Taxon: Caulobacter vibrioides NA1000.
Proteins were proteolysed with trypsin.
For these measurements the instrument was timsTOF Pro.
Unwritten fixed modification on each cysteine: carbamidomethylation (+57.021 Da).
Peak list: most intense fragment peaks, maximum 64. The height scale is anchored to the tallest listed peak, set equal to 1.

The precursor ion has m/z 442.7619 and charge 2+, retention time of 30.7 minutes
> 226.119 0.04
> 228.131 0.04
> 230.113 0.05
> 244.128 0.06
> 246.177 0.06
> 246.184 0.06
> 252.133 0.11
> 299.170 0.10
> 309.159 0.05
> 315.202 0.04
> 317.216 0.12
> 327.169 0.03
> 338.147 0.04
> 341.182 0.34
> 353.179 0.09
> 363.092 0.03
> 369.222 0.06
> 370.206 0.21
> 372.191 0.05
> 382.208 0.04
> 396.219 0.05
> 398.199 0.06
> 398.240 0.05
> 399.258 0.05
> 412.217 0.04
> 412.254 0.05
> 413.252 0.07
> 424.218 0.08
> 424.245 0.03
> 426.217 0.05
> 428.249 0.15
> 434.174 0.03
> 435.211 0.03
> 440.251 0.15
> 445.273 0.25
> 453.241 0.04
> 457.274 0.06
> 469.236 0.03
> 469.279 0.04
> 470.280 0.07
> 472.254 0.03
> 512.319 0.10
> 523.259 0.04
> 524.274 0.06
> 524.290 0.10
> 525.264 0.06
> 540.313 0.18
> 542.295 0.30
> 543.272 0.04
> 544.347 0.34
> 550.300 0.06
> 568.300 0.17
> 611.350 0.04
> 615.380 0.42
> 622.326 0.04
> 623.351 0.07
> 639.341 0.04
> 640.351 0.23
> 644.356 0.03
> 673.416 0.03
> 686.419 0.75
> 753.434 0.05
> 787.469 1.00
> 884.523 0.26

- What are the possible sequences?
  PTAAVQAVK - 0.99

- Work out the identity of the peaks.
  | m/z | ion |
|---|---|
| 246.18 | y2+ |
| 317.22 | y3+ |
| 445.27 | y4+ |
| 544.35 | y5+ |
| 615.38 | y6+ |
| 686.42 | y7+ |
| 787.47 | y8+ |
| 341.18 | b4+ |
| 440.25 | b5+ |
| 568.30 | b6+ |
| 639.34 | b7+ |
| 428.25 | y4-NH3+ |
| 252.13 | b3-H2O+ |
| 550.30 | b6-H2O+ |
| 622.33 | b7-NH3+ |
| 412.25 | a5+ |
| 540.31 | a6+ |
| 611.35 | a7+ |
| 884.52 | precursor+ |
| 226.12 | TAA-H2O internal |
| 244.13 | TAA internal |
| 299.17 | AVQ internal |
| 370.21 | AAVQ internal |
| 398.24 | VQAV internal |

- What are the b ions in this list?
  b4, b5, b6 and b7.

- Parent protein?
  Gamma-glutamyl phosphate reductase (proA, Q9A2X6), residues 168 to 176.

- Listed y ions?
  y2, y3, y4, y5, y6, y7 and y8.